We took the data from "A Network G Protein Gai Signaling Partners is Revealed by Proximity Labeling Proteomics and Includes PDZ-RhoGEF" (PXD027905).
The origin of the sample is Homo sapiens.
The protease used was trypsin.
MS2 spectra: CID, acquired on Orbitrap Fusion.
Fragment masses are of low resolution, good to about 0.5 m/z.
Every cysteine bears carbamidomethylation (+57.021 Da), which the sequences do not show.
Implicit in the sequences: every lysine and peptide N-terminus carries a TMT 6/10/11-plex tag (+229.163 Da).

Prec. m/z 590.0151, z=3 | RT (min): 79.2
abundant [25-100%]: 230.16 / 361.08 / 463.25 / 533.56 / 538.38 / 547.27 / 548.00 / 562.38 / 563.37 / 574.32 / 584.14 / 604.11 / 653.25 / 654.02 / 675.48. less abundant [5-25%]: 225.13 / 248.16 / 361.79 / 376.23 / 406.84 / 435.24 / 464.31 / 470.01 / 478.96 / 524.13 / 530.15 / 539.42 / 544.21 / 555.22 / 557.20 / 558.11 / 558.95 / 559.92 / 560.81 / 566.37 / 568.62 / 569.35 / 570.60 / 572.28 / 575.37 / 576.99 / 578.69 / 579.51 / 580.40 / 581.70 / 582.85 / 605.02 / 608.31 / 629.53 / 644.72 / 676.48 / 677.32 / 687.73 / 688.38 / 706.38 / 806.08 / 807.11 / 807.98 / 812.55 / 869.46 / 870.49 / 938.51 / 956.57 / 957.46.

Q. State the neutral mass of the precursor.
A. It comes to 1767.023 Da, via (m/z − 1.00728) × 3.

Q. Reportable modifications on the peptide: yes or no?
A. No modifications to list.

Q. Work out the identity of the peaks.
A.
y1: 376.23
y2: 463.25
y3: 562.38
y4: 675.48
y5: 812.55
y5 2+: 406.84
y7 2+: 524.13
b3: 608.31
b4 2+: 361.79
b5: 869.46
b5 2+: 435.24
b6: 956.57
b6 2+: 478.96
b7 2+: 547.27
b8 2+: 604.11
b9 2+: 653.25
b6-H2O: 938.51
b7-H2O 2+: 538.38
a3: 580.40
precursor-H2O 3+: 584.14
y2 iso1: 464.31
y3 iso1: 563.37
y4 iso1: 676.48
b5 iso1: 870.49
b6 iso1: 957.46

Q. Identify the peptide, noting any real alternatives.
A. QIHNFSHLVSK
How sure: 99%

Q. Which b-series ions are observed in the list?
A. b3, b4, b5, b6, b7, b8 and b9.

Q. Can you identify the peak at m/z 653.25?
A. Peak at m/z 653.25, assigned b9 2+: the first 9 residues (QIHNFSHLV), charge 2+.

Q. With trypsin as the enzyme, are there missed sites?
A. Missed sites: 0.

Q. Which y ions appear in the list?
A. y1, y2, y3, y4, y5 and y7.